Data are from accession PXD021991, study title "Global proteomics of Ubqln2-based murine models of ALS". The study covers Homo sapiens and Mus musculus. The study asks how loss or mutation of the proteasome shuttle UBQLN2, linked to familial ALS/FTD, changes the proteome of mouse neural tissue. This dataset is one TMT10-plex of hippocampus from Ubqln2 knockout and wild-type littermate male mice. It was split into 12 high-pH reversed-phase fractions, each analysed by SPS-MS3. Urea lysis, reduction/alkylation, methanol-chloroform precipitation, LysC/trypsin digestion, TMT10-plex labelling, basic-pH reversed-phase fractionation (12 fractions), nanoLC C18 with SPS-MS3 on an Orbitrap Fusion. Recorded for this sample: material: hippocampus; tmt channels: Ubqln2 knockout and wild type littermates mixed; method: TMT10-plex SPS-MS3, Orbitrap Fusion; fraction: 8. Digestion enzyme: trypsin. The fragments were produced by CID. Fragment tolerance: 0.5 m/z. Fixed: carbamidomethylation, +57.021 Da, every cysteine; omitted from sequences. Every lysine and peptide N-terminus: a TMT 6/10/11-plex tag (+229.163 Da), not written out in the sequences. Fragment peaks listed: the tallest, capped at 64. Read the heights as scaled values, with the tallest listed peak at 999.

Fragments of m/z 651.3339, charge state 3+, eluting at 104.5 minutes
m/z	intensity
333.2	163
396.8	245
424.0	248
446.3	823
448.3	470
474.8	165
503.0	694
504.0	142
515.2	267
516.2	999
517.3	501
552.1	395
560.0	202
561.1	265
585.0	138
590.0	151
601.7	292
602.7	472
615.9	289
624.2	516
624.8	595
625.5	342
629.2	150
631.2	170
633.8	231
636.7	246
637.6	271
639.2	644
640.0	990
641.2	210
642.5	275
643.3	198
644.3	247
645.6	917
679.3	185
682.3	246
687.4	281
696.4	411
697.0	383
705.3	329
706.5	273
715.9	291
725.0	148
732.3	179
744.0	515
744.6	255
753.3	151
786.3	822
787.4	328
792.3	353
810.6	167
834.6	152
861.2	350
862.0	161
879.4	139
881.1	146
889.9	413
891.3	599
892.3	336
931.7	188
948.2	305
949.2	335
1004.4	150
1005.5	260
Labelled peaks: 333.2: y(3), 448.3: y(4), 474.8: y(9)²⁺, 560.0: b(8)²⁺, 561.1: y(5), 624.8: b(9)²⁺, 637.6: y(12)²⁺, 645.6: p-H2O³⁺, 679.3: b(4), 687.4: y(7)-H2O or b(11)-H2O²⁺, 696.4: b(11)²⁺, 705.3: y(7), 744.0: b(12)-H2O²⁺, 792.3: b(5), 810.6: b(13)²⁺, 889.9: b(15)²⁺, 891.3: b(6), 892.3: b(6) 13C, 948.2: y(9), 1004.4: b(7)
ID: NM(ox)GMIVINEGSLDGTR, 60%; else NMGM(ox)IVINEGSLDGTR, 40%
Positional isomers that this scan does not fully resolve.
Observed mass: 1950.980 Da